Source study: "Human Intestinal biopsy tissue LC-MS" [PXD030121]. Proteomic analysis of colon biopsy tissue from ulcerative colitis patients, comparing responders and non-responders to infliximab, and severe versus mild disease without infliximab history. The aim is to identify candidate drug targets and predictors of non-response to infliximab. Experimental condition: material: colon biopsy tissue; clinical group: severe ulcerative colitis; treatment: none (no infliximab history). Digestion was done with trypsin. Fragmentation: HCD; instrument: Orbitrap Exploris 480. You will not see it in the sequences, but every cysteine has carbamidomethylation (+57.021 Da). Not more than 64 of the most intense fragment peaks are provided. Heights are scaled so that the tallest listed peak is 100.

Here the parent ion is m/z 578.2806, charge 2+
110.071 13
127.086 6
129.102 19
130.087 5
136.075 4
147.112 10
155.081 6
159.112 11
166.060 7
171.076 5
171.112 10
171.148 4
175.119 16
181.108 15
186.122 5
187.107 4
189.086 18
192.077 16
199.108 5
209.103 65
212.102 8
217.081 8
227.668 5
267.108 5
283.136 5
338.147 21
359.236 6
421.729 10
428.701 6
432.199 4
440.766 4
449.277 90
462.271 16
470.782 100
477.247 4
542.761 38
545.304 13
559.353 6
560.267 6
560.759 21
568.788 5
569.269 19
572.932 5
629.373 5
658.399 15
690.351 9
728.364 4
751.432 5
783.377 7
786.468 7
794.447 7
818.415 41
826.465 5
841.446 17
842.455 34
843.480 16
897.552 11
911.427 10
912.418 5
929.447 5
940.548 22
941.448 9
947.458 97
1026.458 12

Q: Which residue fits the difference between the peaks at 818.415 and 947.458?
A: Observed difference: 129.043. Matching residue: glutamate (E). Residue mass: 129.043.

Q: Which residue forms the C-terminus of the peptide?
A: Arginine [R].

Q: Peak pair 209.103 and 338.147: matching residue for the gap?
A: The gap is 129.044, which matches glutamate (E), residue mass 129.043.

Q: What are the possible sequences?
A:
1. AHECLGEALR 0.99

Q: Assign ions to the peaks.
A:
mz,ion
110.071,imm. H
175.119,y1
181.108,a2
209.103,b2
338.147,b3
359.236,y3
542.761,y9++
545.304,y5
569.269,prec-H2O++
818.415,y7
929.447,y8-H2O
947.458,y8

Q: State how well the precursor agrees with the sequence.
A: Since the calculated m/z is 578.2824, the error works out to -3.1 ppm.

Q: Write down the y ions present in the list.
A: y1, y3, y5, y7, y8 and y9.

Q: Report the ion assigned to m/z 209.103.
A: Peak m/z 209.103 -> b2: the first 2 residues (AH), charge 1+.

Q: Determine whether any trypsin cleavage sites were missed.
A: There are none.